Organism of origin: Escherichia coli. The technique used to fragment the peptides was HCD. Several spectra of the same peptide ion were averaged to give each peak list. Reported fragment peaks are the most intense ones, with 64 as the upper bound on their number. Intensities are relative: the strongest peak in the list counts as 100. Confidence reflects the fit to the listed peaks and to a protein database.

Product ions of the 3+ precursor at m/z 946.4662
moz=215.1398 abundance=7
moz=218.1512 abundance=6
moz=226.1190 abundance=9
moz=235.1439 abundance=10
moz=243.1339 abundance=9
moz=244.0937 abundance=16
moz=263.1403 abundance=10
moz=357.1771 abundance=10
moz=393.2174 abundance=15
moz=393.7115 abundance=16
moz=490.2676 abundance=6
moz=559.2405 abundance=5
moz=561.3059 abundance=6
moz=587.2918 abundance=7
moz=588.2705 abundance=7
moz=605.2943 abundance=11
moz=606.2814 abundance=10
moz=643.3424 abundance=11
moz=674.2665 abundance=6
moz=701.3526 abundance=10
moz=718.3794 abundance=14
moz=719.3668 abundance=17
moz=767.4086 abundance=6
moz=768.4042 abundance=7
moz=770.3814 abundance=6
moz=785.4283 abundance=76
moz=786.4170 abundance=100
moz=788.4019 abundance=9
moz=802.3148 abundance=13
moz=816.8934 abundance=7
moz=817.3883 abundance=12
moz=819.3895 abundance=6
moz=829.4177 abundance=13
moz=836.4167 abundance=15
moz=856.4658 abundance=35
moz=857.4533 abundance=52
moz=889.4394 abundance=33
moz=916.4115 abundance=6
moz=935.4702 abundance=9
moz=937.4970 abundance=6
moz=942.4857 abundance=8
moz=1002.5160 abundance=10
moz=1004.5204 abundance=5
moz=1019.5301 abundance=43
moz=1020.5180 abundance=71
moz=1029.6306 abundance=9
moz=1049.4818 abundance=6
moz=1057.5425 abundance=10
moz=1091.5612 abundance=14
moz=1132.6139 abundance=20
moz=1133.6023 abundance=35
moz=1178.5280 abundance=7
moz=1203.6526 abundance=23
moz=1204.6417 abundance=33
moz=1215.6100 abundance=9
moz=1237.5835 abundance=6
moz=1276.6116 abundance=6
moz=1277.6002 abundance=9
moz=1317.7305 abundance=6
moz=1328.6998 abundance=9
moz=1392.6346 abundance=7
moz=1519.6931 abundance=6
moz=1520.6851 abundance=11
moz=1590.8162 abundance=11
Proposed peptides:
* IEN[+0.9840]TFLSEDQVDQLALYAPQATVN[+0.9840]R	95%
Elemental formula: C124H193N31O45
Theoretical neutral mass: 2836.3767 Da
Bond coverage: 14 of 24
Source protein: Aspartate carbamoyltransferase regulatory chain (pyrI, P0A7F3)
Protein positions: 61-85
Taxon: Escherichia coli
Peak annotations: a2 = 215.1398, internal-PQ = 226.1190, b2 = 243.1339, internal-DQ = 244.0937, internal-DQL = 357.1771, y7++ = 393.7115, y4 = 490.2676, y5 = 561.3059, b5-H2O = 588.2705, b5 = 606.2814, b6-H2O = 701.3526, b6 = 719.3668, y7-H2O = 768.4042, y7 = 786.4170, y8 = 857.4533, y9-H2O = 1002.5160, y9 = 1020.5180, y10 = 1133.6023, b10 = 1178.5280, y11 = 1204.6417, b11 = 1277.6002, y12 = 1317.7305, b12 = 1392.6346, b13 = 1520.6851